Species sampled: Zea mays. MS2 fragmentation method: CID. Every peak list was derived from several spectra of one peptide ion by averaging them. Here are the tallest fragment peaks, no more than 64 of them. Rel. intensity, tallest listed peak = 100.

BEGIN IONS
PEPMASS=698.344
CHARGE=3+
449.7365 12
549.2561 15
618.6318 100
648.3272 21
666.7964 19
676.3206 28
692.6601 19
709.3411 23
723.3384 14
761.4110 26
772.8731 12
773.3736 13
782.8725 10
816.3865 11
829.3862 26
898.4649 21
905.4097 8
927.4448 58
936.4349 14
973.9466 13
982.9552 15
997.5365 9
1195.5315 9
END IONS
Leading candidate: KGVDEFPYC(cam)VHLVSWEK
Match confidence: confident
Elemental formula: C97H141N23O27S
Calculated mass: 2092.0088 Da
Cleavages seen: 12 of 16
Residues the ladder does not order: G2-E5, W15-E16
Peak labels: y4 = 549.2561; y5 = 648.3272; y6 = 761.4110; y7 = 898.4649; y7++ = 449.7365; y8 = 997.5365; y11++ = 709.3411; y12++ = 782.8725; y16++ = 982.9552; b6 = 676.3206; b7 = 773.3736; b8 = 936.4349; b10 = 1195.5315; b11++ = 666.7964; b12++ = 723.3384; b13++ = 772.8731; b14++ = 816.3865; b16++ = 973.9466; parent-NH3+++ = 692.6601